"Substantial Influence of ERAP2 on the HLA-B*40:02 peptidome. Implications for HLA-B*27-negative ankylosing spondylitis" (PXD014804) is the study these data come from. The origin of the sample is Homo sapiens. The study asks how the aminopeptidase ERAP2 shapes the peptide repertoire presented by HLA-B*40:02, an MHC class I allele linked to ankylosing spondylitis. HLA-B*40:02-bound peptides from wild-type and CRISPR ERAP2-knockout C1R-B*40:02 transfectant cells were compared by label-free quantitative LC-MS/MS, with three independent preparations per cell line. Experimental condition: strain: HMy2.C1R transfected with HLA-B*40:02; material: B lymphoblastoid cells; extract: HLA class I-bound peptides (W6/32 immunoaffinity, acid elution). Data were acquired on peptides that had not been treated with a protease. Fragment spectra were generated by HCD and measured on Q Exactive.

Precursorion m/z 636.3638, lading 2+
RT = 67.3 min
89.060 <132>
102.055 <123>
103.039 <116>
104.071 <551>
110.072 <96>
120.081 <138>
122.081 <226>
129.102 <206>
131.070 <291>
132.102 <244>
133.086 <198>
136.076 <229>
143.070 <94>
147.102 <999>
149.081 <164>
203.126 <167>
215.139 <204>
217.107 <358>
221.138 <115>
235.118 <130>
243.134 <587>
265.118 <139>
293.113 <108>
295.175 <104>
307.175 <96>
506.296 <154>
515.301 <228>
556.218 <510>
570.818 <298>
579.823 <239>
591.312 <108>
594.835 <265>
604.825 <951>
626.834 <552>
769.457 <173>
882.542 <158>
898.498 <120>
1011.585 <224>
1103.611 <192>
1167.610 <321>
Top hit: IEIREKLEEL (confidence 0.99)
Mods: none | Calculated mass: 1270.7133 Da | Matched intensity: 27% | Protein: Putative RNA-binding protein Luc7-like 2 (LUC7L2, Q9Y383) | Location: 219-228 | Neutral mass: 1270.713 Da | Order not fixed by the main ion series: I3-K6
Matched peaks:
b2	243.134
b9^2	570.818
y1	132.102
y9^2	579.823
y8^2	515.301
b8	1011.585
a2	215.139
b6	769.457
b7	882.542
b8^2	506.296
E immonium	102.055
y7-H2O	898.498